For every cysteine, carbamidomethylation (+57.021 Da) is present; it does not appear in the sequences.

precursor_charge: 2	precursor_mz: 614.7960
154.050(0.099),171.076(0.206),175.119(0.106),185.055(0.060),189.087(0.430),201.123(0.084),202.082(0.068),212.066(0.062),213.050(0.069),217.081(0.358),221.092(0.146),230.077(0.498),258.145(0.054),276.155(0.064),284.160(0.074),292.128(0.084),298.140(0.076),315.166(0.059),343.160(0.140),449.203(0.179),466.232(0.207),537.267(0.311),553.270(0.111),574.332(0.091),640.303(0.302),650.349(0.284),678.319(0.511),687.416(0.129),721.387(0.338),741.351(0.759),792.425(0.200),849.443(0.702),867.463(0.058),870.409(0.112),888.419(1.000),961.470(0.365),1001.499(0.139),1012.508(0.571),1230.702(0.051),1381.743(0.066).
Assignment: SEYGAALAW(kyn)EK
Conf.: 0.90
Modifications: oxidation to kynurenine on W9
Chemical formula: C55H81N13O19
Precursor error: +0.2 ppm
Matched intensity: 43%
Bonds covered: 8 of 10
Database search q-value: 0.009
From protein: Complement component C6 (C6, P13671)
Protein positions: 449-459
Protein's organism: Homo sapiens
Precursor neutral mass: 1227.577 Da
Peaks accounted for:
154.050(0.099) = ?,171.076(0.206) = ?,175.119(0.106) = ?,185.055(0.060) = ?,189.087(0.430) = a2,201.123(0.084) = ?,202.082(0.068) = ?,212.066(0.062) = ?,213.050(0.069) = ?,217.081(0.358) = b2,221.092(0.146) = internal YG,230.077(0.498) = ?,258.145(0.054) = y2-H2O,276.155(0.064) = y2,284.160(0.074) = ?,292.128(0.084) = internal YGA,298.140(0.076) = ?,315.166(0.059) = ?,343.160(0.140) = ?,449.203(0.179) = y3-NH3,466.232(0.207) = y3,537.267(0.311) = y4,553.270(0.111) = ?,574.332(0.091) = ?,640.303(0.302) = ?,650.349(0.284) = y5,678.319(0.511) = ?,687.416(0.129) = ?,721.387(0.338) = y6,741.351(0.759) = ?,792.425(0.200) = y7,849.443(0.702) = y8,867.463(0.058) = ?,870.409(0.112) = ?,888.419(1.000) = ?,961.470(0.365) = ?,1001.499(0.139) = ?,1012.508(0.571) = y9,1230.702(0.051) = ?,1381.743(0.066) = ?.

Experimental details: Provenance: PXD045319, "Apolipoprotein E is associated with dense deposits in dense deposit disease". This sample is of Homo sapiens origin. The sample: material: laser-microdissected glomeruli (FFPE kidney biopsy); clinical group: dense deposit disease. Protease used: trypsin.